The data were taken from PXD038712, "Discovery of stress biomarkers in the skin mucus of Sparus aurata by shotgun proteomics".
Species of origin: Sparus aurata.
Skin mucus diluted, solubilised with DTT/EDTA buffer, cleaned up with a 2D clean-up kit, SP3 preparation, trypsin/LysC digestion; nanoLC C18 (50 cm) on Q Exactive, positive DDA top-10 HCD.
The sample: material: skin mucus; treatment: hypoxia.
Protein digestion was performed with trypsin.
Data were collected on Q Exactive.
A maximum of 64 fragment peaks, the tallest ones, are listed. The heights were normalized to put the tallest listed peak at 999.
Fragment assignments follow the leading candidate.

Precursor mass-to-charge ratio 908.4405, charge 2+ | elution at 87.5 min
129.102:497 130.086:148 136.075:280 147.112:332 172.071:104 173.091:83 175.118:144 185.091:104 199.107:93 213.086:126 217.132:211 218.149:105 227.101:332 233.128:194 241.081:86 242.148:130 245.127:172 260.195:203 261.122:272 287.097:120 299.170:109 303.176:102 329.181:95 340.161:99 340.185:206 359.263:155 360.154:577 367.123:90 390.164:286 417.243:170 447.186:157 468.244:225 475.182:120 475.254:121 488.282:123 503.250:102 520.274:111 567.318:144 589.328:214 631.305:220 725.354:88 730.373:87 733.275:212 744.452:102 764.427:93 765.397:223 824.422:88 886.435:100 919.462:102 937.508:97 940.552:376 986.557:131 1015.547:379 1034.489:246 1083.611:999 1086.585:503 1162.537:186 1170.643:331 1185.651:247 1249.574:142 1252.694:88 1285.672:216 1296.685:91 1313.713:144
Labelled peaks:
129.10: y1-H2O
130.09: y1-NH3
147.11: y1
172.07: b2
260.20: y2
287.10: b3
340.16: int. PGGQ
359.26: y3
360.15: int. DPF
367.12: b4-NH3
447.19: int. PFDS
475.18: int. DPFD
733.28: b7
744.45: y7
765.40: y15²⁺
986.56: y10
1083.61: y11
1170.64: y12
1285.67: y13
Assignment: GNDPFDSPGGQTANVVLK
Certainty: 0.90
Formula: C78H122N22O28 | Theoretical neutral mass: 1814.8799 Da | Mass error: -7.4 ppm | Bonds covered: 10 of 17 | Protein match: Uncharacterized LOC115567583 (si:ch73-95l15.5, A0A671VA61) | Organism: Sparus aurata | Observed mass: 1814.866 Da | Residues the ladder does not order: G1-N2, P4-F5, G9-Q11, T12-V15